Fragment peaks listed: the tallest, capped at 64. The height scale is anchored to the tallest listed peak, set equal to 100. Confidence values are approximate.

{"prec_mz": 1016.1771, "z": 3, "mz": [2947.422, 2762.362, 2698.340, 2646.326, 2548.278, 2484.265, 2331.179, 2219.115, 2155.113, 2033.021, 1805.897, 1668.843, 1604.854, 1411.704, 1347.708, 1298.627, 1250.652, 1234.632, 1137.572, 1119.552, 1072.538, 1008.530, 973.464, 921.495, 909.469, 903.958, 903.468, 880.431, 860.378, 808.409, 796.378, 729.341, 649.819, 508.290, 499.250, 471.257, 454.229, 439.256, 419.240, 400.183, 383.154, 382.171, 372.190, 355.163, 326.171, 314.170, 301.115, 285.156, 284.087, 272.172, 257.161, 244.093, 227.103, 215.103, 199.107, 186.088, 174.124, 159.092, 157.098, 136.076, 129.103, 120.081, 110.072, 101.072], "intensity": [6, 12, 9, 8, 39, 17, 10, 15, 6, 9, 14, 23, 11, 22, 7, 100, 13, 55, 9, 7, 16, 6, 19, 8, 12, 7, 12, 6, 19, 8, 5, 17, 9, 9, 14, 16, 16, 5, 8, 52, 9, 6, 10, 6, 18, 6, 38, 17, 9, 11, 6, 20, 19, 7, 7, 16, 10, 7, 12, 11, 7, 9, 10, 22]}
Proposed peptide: VGQDVSEIWNIHGSILPEVLMYM[+15.9949]FPR (very high)
Mods: oxidation on M23
Monoisotopic mass: 3045.5092 Da
Error: +0.1 ppm
Bonds covered: 17 of 25
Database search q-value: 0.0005
Species: Bacillus subtilis
Measured neutral mass: 3045.509 Da
Order not shown by the fragments: S6-I8, N10-I11, G13-I15, P17-E18, Y22-M23, P25-R26
Identified fragments: 272.172 -> y2 | 419.240 -> y3 | 729.341 -> y5 | 860.378 -> y6 | 973.464 -> y7 | 1072.538 -> y8 | 1298.627 -> y10 | 649.819 -> y10²⁺ | 1411.704 -> y11 | 1668.843 -> y14 | 1805.897 -> y15 | 903.468 -> y15²⁺ | 2033.021 -> y17 | 2219.115 -> y18 | 2548.278 -> y21 | 2762.362 -> y23 | 2947.422 -> y25 | 157.098 -> b2 | 285.156 -> b3 | 400.183 -> b4 | 499.250 -> b5 | 796.378 -> y6-CH4SO | 909.469 -> y7-CH4SO | 1008.530 -> y8-CH4SO | 1137.572 -> y9-CH4SO | 1234.632 -> y10-CH4SO | 1347.708 -> y11-CH4SO | 1604.854 -> y14-CH4SO | 2155.113 -> y18-CH4SO | 2484.265 -> y21-CH4SO | 382.171 -> b4-H2O | 383.154 -> b4-NH3 | 129.103 -> a2 | 257.161 -> a3 | 372.190 -> a4 | 471.257 -> a5 | 186.088 -> GQ internal | 199.107 -> PE-CO internal | 215.103 -> DV internal | 227.103 -> PE internal | 244.093 -> QD internal | 301.115 -> GQD internal | 326.171 -> PEV internal | 439.256 -> LPEV internal | 101.072 -> Imm-Q | 110.072 -> Imm-H | 120.081 -> Imm-F | 136.076 -> Imm-Y | 159.092 -> Imm-W

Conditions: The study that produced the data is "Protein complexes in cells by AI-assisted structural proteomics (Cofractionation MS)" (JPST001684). Species: Bacillus subtilis subsp. subtilis str. 168. Experimental condition: strain: 168. The sample was digested using trypsin. Analysis was carried out on Q Exactive.